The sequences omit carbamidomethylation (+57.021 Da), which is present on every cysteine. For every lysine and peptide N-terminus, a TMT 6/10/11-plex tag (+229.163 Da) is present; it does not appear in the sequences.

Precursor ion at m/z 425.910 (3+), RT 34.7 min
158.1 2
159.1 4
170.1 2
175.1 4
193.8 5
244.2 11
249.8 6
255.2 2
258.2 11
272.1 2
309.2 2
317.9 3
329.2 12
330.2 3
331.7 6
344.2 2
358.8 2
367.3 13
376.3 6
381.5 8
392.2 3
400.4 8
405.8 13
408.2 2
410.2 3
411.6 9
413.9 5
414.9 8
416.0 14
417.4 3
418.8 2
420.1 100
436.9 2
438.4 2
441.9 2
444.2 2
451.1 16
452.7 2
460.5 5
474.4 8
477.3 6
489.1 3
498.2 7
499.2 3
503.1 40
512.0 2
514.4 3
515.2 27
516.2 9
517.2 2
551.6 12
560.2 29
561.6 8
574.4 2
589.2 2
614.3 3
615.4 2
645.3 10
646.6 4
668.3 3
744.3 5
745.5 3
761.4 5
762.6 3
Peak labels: [(159.1, "immonium W"), (175.1, "y1"), (258.2, "y4++ or b2++"), (272.1, "y2"), (329.2, "y3"), (420.1, "parent-H2O+++"), (474.4, "b5++"), (503.1, "b6++"), (515.2, "y4 or b2"), (551.6, "b7++"), (614.3, "y5"), (615.4, "y5 isotope"), (645.3, "b3-NH3")]
What it could be: {"REFVWGPR": 0.99}
PTMs: only the fixed ones; Calculated monoisotopic mass: 1274.7087 Da; Intensity explained: 46%; Cleavages seen: 4 of 7; Protein match: Opioid growth factor receptor (Ogfr, Q99PG2); Organism: Mus musculus; Neutral mass: 1274.708 Da

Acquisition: Organisms in this study: Homo sapiens and Mus musculus. Experimental condition: material: hippocampus; tmt channels: Ubqln2 knockout and wild type littermates mixed; method: TMT10-plex SPS-MS3, Orbitrap Fusion; fraction: 1. Digestion of the proteins employed trypsin. Ions fragmented via CID. The fragment scans are low resolution (about ±0.5 m/z).